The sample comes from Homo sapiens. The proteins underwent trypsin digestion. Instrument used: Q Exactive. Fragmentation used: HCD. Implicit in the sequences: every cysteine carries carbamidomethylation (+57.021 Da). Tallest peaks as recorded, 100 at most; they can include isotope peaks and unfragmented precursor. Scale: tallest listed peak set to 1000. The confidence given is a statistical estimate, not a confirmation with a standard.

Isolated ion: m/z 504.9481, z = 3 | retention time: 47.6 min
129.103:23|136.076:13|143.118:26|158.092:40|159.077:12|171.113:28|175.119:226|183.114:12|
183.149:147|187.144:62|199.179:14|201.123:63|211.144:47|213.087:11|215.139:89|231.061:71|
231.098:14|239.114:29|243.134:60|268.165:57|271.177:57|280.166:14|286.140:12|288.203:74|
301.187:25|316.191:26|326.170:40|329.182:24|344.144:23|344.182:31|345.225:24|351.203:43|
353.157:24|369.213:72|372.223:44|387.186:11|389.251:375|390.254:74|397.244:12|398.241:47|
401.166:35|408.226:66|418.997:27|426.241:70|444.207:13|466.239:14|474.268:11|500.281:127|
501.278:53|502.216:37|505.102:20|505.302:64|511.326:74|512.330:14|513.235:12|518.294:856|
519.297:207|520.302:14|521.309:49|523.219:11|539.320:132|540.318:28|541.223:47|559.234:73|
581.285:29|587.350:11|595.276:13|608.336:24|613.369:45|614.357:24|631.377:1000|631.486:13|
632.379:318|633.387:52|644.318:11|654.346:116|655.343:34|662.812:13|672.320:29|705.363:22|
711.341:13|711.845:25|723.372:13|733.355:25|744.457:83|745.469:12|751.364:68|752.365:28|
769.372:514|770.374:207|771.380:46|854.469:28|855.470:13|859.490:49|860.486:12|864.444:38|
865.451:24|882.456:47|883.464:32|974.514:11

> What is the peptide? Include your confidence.
PIGTGLDDILETIR
P(correct): 99%

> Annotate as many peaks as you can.
y1: 175.119
y2: 288.203
y3: 389.251
y4: 518.294
y5: 631.377
y5 2+: 316.191
y6: 744.457
y7: 859.490
y8: 974.514
b2: 211.144
b3: 268.165
b4: 369.213
b6: 539.320
b7: 654.346
b8: 769.372
b9: 882.456
y1-NH3: 158.092
y2-NH3: 271.177
y3-NH3: 372.223
y4-H2O: 500.281
y5-H2O: 613.369
y5-NH3: 614.357
b4-H2O: 351.203
b5-H2O: 408.226
b6-H2O: 521.309
b8-H2O: 751.364
b9-H2O: 864.444
a2: 183.149
a6: 511.326
internal-IG-CO: 143.118
internal-GT: 159.077
internal-IG: 171.113
internal-TI-CO: 187.144
internal-ET-H2O: 213.087
internal-TI: 215.139
internal-DD: 231.061
internal-ET: 231.098
internal-LE: 243.134
internal-GLD: 286.140
internal-LET-H2O: 326.170
internal-IGTG: 329.182
internal-LDD: 344.144
internal-LET: 344.182
internal-TGLD: 387.186
internal-GLDD: 401.166
y3 M+1: 390.254
a6 M+1: 512.330
y4 M+1: 519.297
y4 M+2: 520.302
y5 M+1: 632.379
y5 M+2: 633.387
b8-H2O M+1: 752.365
b8 M+1: 770.374
b8 M+2: 771.380
y7 M+1: 860.486
b9-H2O M+1: 865.451
b9 M+1: 883.464

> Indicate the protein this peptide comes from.
Phakinin (BFSP2, Q13515), residues 263 to 276.

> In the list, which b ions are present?
b2, b3, b4, b6, b7, b8 and b9.